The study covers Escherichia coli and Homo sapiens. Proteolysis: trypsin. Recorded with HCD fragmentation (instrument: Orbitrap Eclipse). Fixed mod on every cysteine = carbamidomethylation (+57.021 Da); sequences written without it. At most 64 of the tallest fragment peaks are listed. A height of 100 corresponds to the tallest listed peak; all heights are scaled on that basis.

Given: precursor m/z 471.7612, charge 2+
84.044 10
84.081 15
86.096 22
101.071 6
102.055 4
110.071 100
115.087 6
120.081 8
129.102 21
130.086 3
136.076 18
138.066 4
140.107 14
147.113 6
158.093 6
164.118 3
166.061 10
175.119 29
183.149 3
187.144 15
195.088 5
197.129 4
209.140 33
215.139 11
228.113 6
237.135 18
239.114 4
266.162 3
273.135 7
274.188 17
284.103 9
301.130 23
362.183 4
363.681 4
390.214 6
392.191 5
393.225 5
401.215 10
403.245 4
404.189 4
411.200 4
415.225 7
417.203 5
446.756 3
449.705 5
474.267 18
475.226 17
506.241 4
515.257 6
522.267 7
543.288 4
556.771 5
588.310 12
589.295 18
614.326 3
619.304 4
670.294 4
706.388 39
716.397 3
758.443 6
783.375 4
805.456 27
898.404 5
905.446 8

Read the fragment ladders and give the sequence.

Converting the precursor at m/z 471.7612 (2+) to neutral mass gives 941.508 Da.

y series | from C-terminus | start H2O + H+ (19.018):
y1 175.119: +156.101 = R
y3 393.225: +218.106 = a gap that could be A + F
y4 522.267: +129.042 = E
y 706.388: +184.121 = a gap that could be A + L/I
y 805.456: +99.068 = V
Gap between the last y ion and the whole peptide (MH+): 137.06 = H

What the steps support is HV<184.121>E<218.106>R; they leave the rest open.

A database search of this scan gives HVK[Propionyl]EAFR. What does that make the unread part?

184.121 Da is K[Propionyl], whose residues add up to 184.121.
218.106 Da is AF, whose residues add up to 218.106.
The peptide's calculated mass is 941.508 Da.

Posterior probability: 0.90
Ions assigned: y1+ = 175.119 | y3+ = 393.225 | y4+ = 522.267 | y5+ = 706.388 | y6+ = 805.456 | b2+ = 237.135 | y1-NH3+ = 158.093 | b3-H2O+ = 403.245 | a2+ = 209.140 | immonium E-H2O = 84.044 | immonium E = 102.055 | immonium H = 110.071 | immonium F = 120.081